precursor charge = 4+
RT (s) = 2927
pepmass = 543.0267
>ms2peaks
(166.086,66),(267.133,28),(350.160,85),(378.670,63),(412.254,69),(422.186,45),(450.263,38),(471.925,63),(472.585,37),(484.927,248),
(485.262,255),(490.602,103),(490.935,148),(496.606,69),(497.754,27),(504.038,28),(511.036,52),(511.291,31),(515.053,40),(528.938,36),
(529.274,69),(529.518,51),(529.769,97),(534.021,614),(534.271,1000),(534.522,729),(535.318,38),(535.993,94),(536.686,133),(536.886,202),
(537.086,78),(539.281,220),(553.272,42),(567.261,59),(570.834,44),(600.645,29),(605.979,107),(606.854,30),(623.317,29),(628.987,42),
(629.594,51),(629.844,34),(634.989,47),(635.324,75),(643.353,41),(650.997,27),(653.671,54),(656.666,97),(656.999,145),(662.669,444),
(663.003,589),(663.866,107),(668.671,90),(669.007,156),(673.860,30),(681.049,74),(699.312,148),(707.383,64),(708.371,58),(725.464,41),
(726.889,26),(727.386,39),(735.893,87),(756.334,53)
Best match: DKDKTVVIGLAADSGC(+57.02)GKSTF - 99%
Chemical formula: C92H153N25O33S | Error: -0.3 ppm | Share of listed intensity explained: 24% | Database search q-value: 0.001 | Taxon: Chlamydomonas reinhardtii | Cleavage: one end was not made by the enzyme | Order not shown by the fragments: D1-I8, G9-L10, A12-D13, G17-K18
Ion assignments: 166.09 y1 | 267.13 y2 | 539.28 y5 | 699.31 y6 | 350.16 y6 2+ | 756.33 y7 | 378.67 y7 2+ | 422.19 y8 2+ | 450.26 b8 2+ | 535.32 b10 2+ | 570.83 b11 2+ | 663.87 b13 2+ | 707.38 b14 2+ | 471.93 b14 3+ | 735.89 b15 2+ | 490.94 b15 3+ | 605.98 b18 3+ | 634.99 b19 3+ | 668.67 b20 3+ | 726.89 b15-H2O 2+ | 727.39 b15-NH3 2+ | 635.32 b19 3+ 13C | 669.01 b20 3+ 13C

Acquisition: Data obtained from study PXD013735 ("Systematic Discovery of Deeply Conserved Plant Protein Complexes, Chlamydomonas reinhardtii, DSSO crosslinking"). Sample origin: Chlamydomonas reinhardtii. Enzyme used for proteolysis: chymotrypsin. Measured on Orbitrap Fusion Lumos (CID).